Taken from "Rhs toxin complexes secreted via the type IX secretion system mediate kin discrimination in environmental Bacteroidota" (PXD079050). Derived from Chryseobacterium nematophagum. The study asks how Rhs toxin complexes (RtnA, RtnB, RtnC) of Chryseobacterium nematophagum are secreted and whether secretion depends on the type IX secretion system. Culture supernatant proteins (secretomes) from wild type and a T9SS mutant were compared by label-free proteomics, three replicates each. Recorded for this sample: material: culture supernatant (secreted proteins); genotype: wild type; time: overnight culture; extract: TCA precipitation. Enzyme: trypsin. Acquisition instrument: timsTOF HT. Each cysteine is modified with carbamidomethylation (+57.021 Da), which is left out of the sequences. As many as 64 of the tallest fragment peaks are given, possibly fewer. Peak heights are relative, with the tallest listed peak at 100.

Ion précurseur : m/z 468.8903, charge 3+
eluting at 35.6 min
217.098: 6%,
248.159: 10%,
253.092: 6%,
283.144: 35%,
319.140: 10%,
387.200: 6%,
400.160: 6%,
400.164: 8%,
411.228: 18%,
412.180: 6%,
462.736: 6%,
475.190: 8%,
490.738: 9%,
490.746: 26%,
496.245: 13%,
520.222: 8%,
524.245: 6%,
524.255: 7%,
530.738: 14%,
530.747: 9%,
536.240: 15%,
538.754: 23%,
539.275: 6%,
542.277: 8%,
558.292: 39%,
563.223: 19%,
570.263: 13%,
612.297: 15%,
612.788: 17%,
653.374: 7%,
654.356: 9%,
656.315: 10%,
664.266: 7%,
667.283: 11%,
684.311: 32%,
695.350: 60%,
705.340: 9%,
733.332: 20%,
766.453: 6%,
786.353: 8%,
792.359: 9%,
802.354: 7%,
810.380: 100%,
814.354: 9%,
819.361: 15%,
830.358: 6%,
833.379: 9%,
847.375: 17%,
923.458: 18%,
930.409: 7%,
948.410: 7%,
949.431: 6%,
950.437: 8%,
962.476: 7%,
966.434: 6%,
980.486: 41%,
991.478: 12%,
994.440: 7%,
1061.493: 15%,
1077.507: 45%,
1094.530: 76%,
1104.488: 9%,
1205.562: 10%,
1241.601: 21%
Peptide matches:
* YFNGIDHFYTK (0.99)
Mods: none
Formula: C68H89N15O18
Calculated mass: 1403.6510 Da
Precursor error: -1.4 ppm
Intensity explained: 62%
Cleavages seen: 9 of 10
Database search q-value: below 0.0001
Observed mass: 1403.649 Da
Order taken from the database: T10-K11
Peaks accounted for: 810.380 is y6 | 1094.530 is y9 | 695.350 is y5 | 1077.507 is y9-NH3 | 980.486 is y8 | 558.292 is y4 | 283.144 is a2 | 490.746 is y8++ | 538.754 is y9-H2O++ | 1241.601 is y10 | 563.223 is DHFY internal | 923.458 is y7 | 411.228 is y3 | 612.788 is y10-NH3++ | 847.375 is b7 | 612.297 is y10-H2O++ | 319.140 is FNG internal | 248.159 is y2 | 792.359 is y6-H2O | 400.164 is DHF internal | 962.476 is y8-H2O | 994.440 is b8 | 830.358 is b7-NH3 | 253.092 is DH internal